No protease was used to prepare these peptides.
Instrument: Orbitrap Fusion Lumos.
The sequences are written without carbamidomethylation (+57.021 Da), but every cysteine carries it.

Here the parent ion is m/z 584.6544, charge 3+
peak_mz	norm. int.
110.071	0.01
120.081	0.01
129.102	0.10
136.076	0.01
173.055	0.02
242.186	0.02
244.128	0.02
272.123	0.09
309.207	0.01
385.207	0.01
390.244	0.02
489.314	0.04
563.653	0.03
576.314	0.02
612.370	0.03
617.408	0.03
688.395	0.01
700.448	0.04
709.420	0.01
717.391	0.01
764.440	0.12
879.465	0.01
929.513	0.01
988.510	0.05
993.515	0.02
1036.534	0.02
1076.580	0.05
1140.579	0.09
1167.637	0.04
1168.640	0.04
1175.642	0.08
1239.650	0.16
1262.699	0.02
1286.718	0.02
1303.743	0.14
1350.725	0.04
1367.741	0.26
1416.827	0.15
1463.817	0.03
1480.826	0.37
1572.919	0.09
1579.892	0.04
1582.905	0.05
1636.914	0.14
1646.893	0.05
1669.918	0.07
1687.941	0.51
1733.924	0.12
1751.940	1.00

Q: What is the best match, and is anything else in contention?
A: DGVIKVFNDM[Oxidation]KVRKS (very strong)

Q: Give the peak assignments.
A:
imm F: 120.08
b2: 173.06
a3: 244.13
b3: 272.12
y5^2: 309.21
b4: 385.21
y3: 390.24
y4: 489.31
b6: 612.37
y5: 617.41
y6-64: 700.45
y6: 764.44
y7: 879.47
y8-64: 929.51
b9: 988.51
y8: 993.52
y9-64: 1076.58
y9: 1140.58
y10-64: 1175.64
y10: 1239.65
y11-64: 1303.74
y11-17: 1350.73
y11: 1367.74
y12-64: 1416.83
y12: 1480.83
y14-64: 1572.92
y13: 1579.89
b14-64: 1582.91
y14: 1636.91
b14: 1646.89
prec: 1751.94

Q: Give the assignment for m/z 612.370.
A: The ion observed at m/z 612.370 is b6. It represents the first 6 residues (DGVIKV), charge 1+.

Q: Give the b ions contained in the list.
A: b2, b3, b4, b6, b9 and b14.

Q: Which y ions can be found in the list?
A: y3, y4, y5, y6, y7, y8, y9, y10, y11, y12, y13 and y14.